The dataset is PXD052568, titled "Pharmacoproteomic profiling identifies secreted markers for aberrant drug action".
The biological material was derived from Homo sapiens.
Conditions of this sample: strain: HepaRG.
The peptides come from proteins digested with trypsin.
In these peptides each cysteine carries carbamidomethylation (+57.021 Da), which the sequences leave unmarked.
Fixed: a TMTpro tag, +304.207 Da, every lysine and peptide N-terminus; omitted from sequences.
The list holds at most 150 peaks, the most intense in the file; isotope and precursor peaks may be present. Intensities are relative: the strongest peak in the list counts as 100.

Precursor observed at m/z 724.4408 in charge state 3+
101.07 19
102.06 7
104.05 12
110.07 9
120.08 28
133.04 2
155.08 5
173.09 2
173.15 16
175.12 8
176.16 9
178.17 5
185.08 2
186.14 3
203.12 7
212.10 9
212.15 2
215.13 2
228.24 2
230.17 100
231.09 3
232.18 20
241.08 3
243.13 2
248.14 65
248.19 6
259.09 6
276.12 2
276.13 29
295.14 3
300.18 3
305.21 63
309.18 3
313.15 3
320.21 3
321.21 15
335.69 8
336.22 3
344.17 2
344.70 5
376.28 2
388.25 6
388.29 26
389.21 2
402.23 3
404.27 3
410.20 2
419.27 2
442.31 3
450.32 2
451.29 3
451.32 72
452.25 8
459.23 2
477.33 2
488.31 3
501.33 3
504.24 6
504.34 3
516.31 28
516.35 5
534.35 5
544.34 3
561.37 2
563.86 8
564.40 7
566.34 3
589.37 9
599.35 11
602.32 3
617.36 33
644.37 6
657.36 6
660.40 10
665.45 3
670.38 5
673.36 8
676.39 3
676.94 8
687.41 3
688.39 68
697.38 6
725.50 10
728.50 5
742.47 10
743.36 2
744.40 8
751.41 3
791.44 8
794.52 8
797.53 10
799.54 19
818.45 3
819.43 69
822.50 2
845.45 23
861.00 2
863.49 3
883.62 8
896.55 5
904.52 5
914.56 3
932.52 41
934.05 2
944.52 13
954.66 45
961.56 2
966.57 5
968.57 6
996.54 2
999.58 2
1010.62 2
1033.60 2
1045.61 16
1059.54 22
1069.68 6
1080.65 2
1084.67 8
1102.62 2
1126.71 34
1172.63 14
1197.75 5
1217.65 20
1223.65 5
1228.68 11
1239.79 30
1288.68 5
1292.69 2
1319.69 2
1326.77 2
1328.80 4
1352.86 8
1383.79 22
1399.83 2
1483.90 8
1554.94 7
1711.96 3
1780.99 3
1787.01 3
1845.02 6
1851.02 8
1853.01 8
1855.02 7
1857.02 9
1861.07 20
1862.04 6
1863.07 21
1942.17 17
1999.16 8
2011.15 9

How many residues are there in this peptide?
Its length is 12 residues.

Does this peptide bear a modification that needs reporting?
No, there is none to report.

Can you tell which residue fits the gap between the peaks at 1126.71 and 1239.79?
The two peaks differ by 113.08; this matches leucine or isoleucine (L/I), residue mass 113.08.

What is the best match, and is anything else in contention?
PNTAMLLGDAKK, probability 0.99

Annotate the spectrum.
[(104.05, "imm(M)"), (305.21, "cleaved tag"), (442.31, "y2^2"), (451.32, "y1"), (488.31, "a2"), (516.31, "b2"), (563.86, "y5^2"), (589.37, "a3"), (599.35, "b3-18"), (617.36, "b3"), (660.40, "a4"), (670.38, "b4-18"), (676.39, "int GDAK"), (676.94, "y7^2"), (688.39, "b4"), (742.47, "y8^2"), (791.44, "a5"), (819.43, "b5"), (861.00, "b11^2"), (883.62, "y2"), (904.52, "a6"), (932.52, "b6"), (954.66, "y3"), (1045.61, "b7"), (1069.68, "y4"), (1102.62, "b8"), (1126.71, "y5"), (1217.65, "b9"), (1239.79, "y6"), (1288.68, "b10"), (1352.86, "y7"), (1483.90, "y8"), (1554.94, "y9")]

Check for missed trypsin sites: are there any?
1, namely after K11.

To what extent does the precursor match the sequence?
+1.9 ppm, based on a calculated m/z of 724.4395.

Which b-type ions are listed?
b2, b3, b4, b5, b6, b7, b8, b9, b10 and b11.

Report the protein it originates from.
NAD(P) transhydrogenase, mitochondrial (NNT, Q13423), residues 1060 to 1071.